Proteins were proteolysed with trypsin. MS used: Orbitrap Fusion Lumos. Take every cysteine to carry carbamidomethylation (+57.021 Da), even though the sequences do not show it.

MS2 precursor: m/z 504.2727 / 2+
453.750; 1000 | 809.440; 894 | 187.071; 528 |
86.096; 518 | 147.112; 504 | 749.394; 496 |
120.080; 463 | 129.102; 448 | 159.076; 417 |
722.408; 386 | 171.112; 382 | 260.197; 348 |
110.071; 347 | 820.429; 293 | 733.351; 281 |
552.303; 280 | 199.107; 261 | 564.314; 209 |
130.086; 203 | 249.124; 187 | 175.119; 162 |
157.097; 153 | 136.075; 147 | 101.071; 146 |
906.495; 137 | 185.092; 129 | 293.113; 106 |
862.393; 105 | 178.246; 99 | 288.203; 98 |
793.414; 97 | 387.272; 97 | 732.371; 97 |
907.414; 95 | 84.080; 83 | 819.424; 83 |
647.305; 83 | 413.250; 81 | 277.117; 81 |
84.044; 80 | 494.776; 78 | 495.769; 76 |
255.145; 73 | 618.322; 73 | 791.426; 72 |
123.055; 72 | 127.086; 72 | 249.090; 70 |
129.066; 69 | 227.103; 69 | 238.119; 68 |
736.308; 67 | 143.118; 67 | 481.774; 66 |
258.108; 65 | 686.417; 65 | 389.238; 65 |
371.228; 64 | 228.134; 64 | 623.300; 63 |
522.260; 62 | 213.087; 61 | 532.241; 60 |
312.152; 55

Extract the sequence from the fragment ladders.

Precursor: m/z 504.2727; charge: 2+; neutral mass: 1006.531 Da.

The y ions, taken from the C-terminus, build up from water plus a proton (19.018):
y1 147.112: +128.094 = K
y2 260.197: +113.085 = L/I
y3 389.238: +129.041 = E
y4 552.303: +163.065 = Y
y6 722.408: +170.105 = a gap (could be A + V, or G + L/I, in either order)
y7 809.440: +87.032 = S
y8 906.495: +97.055 = P
MH+ - last y ion: 101.04 = T

So far the sequence reads TPS<170.105>YELK, with masses in place of the unread parts. I and L are not distinguished.

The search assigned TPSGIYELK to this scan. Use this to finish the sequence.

Gap 170.105 -> GI (170.106)
Whole peptide: calculated 1006.534 Da, measured 1006.531.

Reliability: confident, 99%
Peak labels: 147.112 is y1 | 260.197 is y2 | 389.238 is y3 | 552.303 is y4 | 722.408 is y6 | 809.440 is y7 | 906.495 is y8 | 453.750 is y8++ | 199.107 is b2 | 129.102 is y1-H2O | 130.086 is y1-NH3 | 371.228 is y3-H2O | 791.426 is y7-H2O | 171.112 is a2 | 157.097 is PS-CO internal | 185.092 is PS internal | 293.113 is YE internal | 647.305 is PSGIYE internal | 84.044 is immonium E-H2O | 84.080 is immonium K-NH3 | 86.096 is immonium L/I | 136.075 is immonium Y